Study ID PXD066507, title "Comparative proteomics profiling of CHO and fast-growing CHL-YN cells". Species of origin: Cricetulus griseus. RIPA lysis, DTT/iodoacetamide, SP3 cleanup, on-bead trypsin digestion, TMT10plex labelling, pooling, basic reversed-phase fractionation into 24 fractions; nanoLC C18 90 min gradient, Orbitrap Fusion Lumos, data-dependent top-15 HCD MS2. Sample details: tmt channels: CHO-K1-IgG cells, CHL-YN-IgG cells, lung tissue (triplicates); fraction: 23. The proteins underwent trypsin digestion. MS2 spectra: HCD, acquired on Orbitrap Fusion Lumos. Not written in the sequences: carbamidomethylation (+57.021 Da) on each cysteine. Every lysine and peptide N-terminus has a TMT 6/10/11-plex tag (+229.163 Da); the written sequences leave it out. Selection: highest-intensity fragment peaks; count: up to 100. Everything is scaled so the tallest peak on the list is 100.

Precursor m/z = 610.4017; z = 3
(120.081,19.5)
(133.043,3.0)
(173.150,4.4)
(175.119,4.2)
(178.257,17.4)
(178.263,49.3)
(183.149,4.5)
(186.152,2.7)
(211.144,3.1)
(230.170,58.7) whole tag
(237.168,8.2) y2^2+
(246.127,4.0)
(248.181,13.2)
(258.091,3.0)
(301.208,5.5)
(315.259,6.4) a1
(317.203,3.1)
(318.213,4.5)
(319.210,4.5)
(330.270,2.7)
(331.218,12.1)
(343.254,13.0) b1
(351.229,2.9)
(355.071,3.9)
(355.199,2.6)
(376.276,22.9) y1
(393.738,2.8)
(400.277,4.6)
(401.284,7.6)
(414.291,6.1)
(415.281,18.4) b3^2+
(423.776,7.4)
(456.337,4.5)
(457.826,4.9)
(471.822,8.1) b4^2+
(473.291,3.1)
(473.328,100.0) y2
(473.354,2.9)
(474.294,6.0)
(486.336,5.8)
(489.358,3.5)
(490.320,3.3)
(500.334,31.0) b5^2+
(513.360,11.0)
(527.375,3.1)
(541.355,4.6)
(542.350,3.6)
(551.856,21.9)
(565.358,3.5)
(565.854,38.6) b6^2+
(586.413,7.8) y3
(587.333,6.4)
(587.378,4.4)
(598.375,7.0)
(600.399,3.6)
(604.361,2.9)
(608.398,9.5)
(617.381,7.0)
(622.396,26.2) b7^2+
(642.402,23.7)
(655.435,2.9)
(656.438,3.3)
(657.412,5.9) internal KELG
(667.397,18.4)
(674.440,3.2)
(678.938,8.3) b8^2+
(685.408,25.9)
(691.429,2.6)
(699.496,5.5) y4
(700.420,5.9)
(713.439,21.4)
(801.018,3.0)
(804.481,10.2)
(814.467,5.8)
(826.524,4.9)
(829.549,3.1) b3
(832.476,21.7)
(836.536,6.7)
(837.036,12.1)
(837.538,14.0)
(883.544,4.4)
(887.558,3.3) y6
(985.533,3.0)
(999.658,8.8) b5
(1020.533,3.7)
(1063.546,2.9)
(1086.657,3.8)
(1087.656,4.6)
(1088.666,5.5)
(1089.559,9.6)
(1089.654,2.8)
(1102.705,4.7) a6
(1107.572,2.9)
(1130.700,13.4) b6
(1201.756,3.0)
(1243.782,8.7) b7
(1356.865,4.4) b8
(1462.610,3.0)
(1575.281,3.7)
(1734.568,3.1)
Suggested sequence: IKELGMLIPK (99%)
Mods: only the fixed ones
Calculated mass: 1828.1828 Da
Mass error: +0.2 ppm
Explained intensity: 42%
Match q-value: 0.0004
From protein: Transcription factor EB isoform X1 (Tfeb, A0A9J7JAP9)
Organism: Cricetulus griseus
Neutral mass: 1828.183 Da
Order taken from the database: K2-E3